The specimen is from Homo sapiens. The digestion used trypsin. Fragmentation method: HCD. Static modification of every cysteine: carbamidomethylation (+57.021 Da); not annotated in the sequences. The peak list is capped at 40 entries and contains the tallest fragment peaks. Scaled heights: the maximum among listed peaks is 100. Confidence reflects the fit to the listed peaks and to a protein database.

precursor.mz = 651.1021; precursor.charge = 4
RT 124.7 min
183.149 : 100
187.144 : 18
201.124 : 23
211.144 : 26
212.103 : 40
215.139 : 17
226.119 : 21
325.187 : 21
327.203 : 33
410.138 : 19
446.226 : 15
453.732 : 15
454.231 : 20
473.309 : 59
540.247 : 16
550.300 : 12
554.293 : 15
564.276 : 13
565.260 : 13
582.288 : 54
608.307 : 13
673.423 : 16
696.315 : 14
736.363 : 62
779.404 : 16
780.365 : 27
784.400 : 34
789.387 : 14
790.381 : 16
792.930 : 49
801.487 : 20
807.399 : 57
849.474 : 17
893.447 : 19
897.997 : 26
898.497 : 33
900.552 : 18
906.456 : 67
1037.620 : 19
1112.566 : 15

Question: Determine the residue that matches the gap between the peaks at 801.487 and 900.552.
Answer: The gap is 99.065, which matches valine (V), residue mass 99.068.

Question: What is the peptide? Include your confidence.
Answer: PNIEGAPGAPIGNTFQHVQSLPTKK
Confidence: almost certain

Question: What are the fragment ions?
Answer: 473.31 [y4], 673.42 [y6], 801.49 [y7], 900.55 [y8], 1037.62 [y9], 792.93 [y14^2], 849.47 [y15^2], 898.00 [y16^2], 212.10 [b2], 325.19 [b3], 454.23 [b4], 582.29 [b6], 736.36 [b8], 807.40 [b9], 564.28 [b6-H2O], 565.26 [b6-NH3], 789.39 [b9-H2O], 790.38 [b9-NH3], 554.29 [a6], 779.40 [a9], 183.15 [internal PI-CO], 201.12 [internal SL], 211.14 [internal PI], 226.12 [internal GAP], 327.20 [internal PTK], 898.50 [y16^2 isotope]